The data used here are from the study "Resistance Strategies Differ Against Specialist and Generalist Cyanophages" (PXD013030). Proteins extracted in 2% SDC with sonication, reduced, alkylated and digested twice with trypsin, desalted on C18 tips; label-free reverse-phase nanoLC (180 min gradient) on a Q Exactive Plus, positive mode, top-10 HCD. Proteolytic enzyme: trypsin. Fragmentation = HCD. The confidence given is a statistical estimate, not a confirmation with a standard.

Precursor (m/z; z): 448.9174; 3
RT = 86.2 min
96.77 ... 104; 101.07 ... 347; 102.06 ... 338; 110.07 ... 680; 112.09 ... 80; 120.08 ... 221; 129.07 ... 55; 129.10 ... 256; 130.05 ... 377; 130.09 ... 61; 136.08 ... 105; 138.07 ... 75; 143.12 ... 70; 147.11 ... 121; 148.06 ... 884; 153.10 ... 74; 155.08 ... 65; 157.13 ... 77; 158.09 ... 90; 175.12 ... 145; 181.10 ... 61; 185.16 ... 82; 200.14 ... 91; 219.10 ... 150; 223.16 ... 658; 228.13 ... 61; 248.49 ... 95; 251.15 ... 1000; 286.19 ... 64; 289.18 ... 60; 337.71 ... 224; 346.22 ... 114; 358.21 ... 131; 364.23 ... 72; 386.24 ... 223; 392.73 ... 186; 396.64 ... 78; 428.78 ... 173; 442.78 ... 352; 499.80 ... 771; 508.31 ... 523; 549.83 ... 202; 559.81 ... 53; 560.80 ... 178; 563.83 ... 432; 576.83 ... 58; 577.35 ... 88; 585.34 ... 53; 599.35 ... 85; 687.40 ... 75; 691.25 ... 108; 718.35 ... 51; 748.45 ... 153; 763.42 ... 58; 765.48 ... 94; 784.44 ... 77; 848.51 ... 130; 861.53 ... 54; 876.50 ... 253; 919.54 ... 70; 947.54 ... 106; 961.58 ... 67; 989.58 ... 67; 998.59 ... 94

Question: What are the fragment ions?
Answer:
148.06,y(1) +E
219.10,y(2) +A
251.15,b(2) +HL
364.23,b(3) +L
577.35,b(5) +GR
289.18,b(5)(2+)
337.71,b(6)(2+) +P
386.24,b(7)(2+) +P
442.78,b(8)(2+) +I
998.59,b(9) +N
499.80,b(9)(2+)
563.83,b(10)(2+) +Q
599.35,b(11)(2+) +A
130.05,y(1)-H2O
346.22,b(3)-H2O
223.16,a(2)
200.14,int(IN-CO)
228.13,int(IN)
101.07,immonium Q
102.06,immonium E
110.07,immonium H
112.09,immonium R-NH3

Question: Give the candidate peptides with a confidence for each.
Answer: HLLGRPPINQAE (99%)

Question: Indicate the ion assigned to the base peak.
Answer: The m/z 251.15 peak is b(2), meaning the first 2 residues (HL), charge 1+.

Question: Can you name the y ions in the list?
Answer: y1 and y2.

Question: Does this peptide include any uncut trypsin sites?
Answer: Missed cleavages: none.